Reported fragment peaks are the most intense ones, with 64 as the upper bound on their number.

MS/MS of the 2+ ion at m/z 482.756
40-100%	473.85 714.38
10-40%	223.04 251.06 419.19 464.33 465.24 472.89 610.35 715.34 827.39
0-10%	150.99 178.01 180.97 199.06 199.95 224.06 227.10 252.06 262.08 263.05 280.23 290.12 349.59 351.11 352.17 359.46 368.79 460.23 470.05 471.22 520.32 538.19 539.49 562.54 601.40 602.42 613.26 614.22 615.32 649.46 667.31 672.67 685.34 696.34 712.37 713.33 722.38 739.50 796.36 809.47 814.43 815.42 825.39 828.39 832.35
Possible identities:
#1 HLTGEFEK(+4) (almost certain)
Modified residues: a SILAC label on K8; Formula: C43H61[2H]4N11O14; Monoisotopic mass: 963.4964 Da; Explained intensity: 60%; Bond coverage: 6 of 7; Source protein: GTP-binding nuclear protein Ran (RAN, P62826); Taxon: Homo sapiens; Observed mass: 963.497 Da; Stretches of unproven order: G4-E5
Ions assigned:
a(2)+	223.04
b(2)+	251.06
prec-H2O++	473.85
b(5)-H2O+	520.32
b(5)+	538.19
y(5)+	613.26
y(5)+ iso1	614.22
b(6)-H2O+	667.31
b(6)+	685.34
y(6)-H2O+	696.34
y(6)+	714.38
y(6)+ iso1	715.34
b(7)-H2O+	796.36
b(7)+	814.43
b(7)+ iso1	815.42
y(7)+	827.39
y(7)+ iso1	828.39

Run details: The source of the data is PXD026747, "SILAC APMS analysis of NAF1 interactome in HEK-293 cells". Species sampled: Homo sapiens. Sample details: strain: Flp-In T-REx 293; material: cells; time: 3 h induction. Cleavage enzyme: trypsin. The peptides were measured on LTQ Orbitrap Elite. MS2 resolution: low (0.5 m/z tolerance).